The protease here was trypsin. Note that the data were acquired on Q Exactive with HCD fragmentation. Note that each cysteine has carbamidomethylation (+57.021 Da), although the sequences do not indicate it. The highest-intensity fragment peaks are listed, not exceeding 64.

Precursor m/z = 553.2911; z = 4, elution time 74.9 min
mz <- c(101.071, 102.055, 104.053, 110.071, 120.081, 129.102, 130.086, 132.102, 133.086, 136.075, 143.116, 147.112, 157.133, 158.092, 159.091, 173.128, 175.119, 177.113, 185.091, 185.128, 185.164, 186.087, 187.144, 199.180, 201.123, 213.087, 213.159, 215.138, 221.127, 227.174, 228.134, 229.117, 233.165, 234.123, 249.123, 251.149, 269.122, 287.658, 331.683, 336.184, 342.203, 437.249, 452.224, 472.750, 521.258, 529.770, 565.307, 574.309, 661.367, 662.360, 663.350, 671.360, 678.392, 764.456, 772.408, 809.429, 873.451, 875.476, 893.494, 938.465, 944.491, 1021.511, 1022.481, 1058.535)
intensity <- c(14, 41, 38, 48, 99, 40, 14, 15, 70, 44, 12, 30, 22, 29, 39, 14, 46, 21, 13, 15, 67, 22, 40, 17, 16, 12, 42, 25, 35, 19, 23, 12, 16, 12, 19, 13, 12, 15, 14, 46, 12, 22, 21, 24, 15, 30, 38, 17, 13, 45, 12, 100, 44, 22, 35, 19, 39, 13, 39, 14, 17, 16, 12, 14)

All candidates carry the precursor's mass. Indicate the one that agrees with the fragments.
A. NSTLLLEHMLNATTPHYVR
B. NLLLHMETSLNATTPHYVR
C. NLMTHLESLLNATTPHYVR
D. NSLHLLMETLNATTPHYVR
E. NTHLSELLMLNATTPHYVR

D, namely NSLHLLMETLNATTPHYVR. Matched b and y ions per candidate: 12 for A, 13 for B, 13 for C, 17 for D and 12 for E.

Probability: 99%
Peaks accounted for:
m/z 175.119: y1+
m/z 437.249: y3+
m/z 574.309: y4+
m/z 287.658: y4++
m/z 671.360: y5+
m/z 336.184: y5++
m/z 772.408: y6+
m/z 873.451: y7+
m/z 944.491: y8+
m/z 472.750: y8++
m/z 1058.535: y9+
m/z 529.770: y9++
m/z 452.224: b4+
m/z 565.307: b5+
m/z 678.392: b6+
m/z 809.429: b7+
m/z 938.465: b8+
m/z 158.092: y1-NH3+
m/z 521.258: y9-NH3++
m/z 661.367: b6-NH3+
m/z 1021.511: b9-H2O+
m/z 173.128: internal SL-CO
m/z 186.087: internal NA
m/z 187.144: internal TL-CO
m/z 199.180: internal LL-CO
m/z 201.123: internal SL
m/z 215.138: internal TL
m/z 227.174: internal LL
m/z 228.134: internal LN
m/z 251.149: internal LH
m/z 102.055: immonium E
m/z 104.053: immonium M
m/z 110.071: immonium H
m/z 136.075: immonium Y